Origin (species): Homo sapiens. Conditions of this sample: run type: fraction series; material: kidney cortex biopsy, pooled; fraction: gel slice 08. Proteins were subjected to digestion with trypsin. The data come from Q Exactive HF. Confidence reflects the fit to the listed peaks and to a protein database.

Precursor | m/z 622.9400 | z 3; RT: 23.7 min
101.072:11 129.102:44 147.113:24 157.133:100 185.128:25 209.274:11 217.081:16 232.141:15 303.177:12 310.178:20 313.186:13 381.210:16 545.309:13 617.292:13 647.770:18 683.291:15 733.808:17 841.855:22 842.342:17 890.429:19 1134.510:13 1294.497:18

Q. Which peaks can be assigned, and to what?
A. 303.18 is y2 +QR, 545.31 is y4 +NK, 890.43 is y7 +SEE, 1134.51 is y9 +ED, 647.77 is y10^2+ +C[+57.0215], 683.29 is y11^2+ +A, 733.81 is y12^2+ +T, 841.86 is y14^2+ +SE, 185.13 is b2 +AL, 157.13 is a2, 217.08 is int SE, 101.07 is imm(Q)

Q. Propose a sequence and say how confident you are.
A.
* ALSETAC[+57.0215]EDSEENKQR (99%)